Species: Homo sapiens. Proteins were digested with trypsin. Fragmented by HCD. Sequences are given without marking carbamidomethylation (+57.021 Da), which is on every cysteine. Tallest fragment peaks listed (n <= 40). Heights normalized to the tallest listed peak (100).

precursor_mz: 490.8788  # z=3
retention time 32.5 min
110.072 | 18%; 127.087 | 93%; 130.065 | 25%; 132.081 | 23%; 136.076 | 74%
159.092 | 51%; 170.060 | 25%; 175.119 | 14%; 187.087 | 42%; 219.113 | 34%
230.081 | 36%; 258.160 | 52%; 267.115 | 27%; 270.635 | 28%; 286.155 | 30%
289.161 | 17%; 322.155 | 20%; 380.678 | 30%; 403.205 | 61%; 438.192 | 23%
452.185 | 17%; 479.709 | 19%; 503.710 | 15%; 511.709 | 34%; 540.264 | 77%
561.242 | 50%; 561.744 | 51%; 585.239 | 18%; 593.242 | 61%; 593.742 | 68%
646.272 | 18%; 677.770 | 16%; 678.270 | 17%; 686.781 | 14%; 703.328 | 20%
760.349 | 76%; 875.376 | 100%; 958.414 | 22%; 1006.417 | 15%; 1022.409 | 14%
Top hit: VWYM[+15.9949]DGYHNNR
Confidence: 99%
Modifications: oxidation on M4
Chemical formula: C65H87N19O19S
Monoisotopic mass: 1469.6146 Da
Matched intensity: 71%
Backbone bonds with an ion: 9 of 10
Species: Homo sapiens
Neutral mass: 1469.615 Da
Residues the ladder does not order: V1-W2
Fragment annotation: immonium H = 110.072, immonium Y = 136.076, immonium W = 159.092, y1 = 175.119, a2 = 258.160, y4^2 = 270.635, b2 = 286.155, y2 = 289.161, y6^2 = 380.678, y3 = 403.205, y7^2 = 438.192, y8-CH4SO^2 = 479.709, y8^2 = 511.709, y4 = 540.264, y9-CH4SO^2 = 561.242, y9-CH4SO^2+i = 561.744, y9^2 = 593.242, y9^2+i = 593.742, y10-NH3^2 = 677.770, y10-NH3^2+i = 678.270, y5 = 703.328, y6 = 760.349, y7 = 875.376, y8-CH4SO = 958.414, y8 = 1022.409